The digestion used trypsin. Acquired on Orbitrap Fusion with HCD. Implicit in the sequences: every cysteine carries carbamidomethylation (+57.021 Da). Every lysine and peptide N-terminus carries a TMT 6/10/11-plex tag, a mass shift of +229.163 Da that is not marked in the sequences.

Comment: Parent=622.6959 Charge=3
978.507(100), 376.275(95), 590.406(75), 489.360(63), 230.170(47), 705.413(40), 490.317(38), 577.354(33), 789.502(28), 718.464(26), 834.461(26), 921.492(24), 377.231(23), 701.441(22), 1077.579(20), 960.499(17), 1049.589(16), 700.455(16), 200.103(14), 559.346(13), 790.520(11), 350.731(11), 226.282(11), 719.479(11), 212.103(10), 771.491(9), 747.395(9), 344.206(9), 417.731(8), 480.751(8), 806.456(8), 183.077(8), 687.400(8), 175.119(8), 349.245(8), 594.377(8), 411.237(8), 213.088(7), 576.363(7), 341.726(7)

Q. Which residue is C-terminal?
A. Lysine (K).

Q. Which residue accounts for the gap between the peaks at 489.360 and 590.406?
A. The difference is 101.046, which corresponds to threonine (T), residue mass 101.048.

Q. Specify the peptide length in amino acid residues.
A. Its length is 13 residues.

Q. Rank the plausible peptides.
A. FLSQESGVAQTLK - high

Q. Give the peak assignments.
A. {"376.275": "y1", "489.360": "y2", "590.406": "y3", "718.464": "y4", "789.502": "y5", "490.317": "b2", "577.354": "b3", "705.413": "b4", "834.461": "b5", "921.492": "b6", "978.507": "b7", "1077.579": "b8", "700.455": "y4-H2O", "701.441": "y4-NH3", "350.731": "y4-H2O++", "771.491": "y5-H2O", "559.346": "b3-H2O", "687.400": "b4-H2O", "960.499": "b7-H2O", "349.245": "a1", "806.456": "a5", "1049.589": "a8", "200.103": "internal-AQ", "230.170": "whole tag"}